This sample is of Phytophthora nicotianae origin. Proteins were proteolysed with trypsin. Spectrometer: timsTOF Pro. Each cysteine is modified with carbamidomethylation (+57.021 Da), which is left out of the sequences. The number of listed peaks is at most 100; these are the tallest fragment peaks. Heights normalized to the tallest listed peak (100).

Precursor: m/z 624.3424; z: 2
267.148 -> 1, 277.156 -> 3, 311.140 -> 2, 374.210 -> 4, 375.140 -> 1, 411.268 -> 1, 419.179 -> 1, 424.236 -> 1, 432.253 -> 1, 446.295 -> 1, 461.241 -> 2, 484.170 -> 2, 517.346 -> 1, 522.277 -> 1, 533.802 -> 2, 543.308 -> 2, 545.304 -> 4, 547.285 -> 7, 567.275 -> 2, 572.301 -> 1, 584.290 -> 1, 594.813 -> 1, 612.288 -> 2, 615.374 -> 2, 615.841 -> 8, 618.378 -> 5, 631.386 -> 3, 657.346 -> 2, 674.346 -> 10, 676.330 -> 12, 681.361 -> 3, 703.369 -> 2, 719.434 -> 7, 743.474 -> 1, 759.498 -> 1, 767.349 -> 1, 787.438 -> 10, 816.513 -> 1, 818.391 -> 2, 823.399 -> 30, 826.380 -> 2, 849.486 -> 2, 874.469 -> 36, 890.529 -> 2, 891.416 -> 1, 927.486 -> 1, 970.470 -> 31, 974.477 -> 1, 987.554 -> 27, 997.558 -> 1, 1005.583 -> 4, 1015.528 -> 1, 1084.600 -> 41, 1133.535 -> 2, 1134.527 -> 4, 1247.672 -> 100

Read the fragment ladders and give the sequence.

The precursor at m/z 624.3424 with charge 2+ has a neutral mass of 1246.670 Da.

With water plus a proton (19.018) as the starting point, the y ladder from the C-terminus reads:
y(n) 545.304: +526.286 = a stretch that the mass alone does not identify
y(n) 674.346: +129.042 = E
y(n) 787.438: +113.092 = L/I
y(n) 874.469: +87.031 = S
y(n) 987.554: +113.085 = L/I
y(n) 1084.600: +97.046 = P
What is left from the last y ion to MH+: 163.08 = Y

b ladder, read from the N-terminal end, beginning with a proton (1.007):
b(n) 374.210: +373.203 = a stretch that the mass alone does not identify
b(n) 461.241: +87.031 = S
b(n) 703.369: +242.128 = a gap consistent with E + L/I, or K + N
b(n) 818.391: +115.022 = D
Subtract the last b ion from the whole peptide (MH+, less water): 411.28 = a stretch that the mass alone does not identify

What the steps support is YPLSLED(411.28 Da); they leave the rest open. I and L are not distinguished.

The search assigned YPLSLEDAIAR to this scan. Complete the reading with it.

411.28 Da is AIAR, whose residues add up to 411.259.
Total: 1246.656 Da calculated, 1246.670 Da from the precursor.

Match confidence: high
Interpreted peaks: 374.210 = b3; 461.241 = b4; 533.802 = y10-H2O++; 545.304 = y5; 674.346 = y6; 703.369 = b6; 787.438 = y7; 818.391 = b7; 874.469 = y8; 987.554 = y9; 1084.600 = y10; 1247.672 = precursor
Probably mixed in: IYFFESDVAR (2+), giving 277.156 = b2; 547.285 = y5; 676.330 = y6; 823.399 = y7; 970.470 = y8; 1133.535 = y9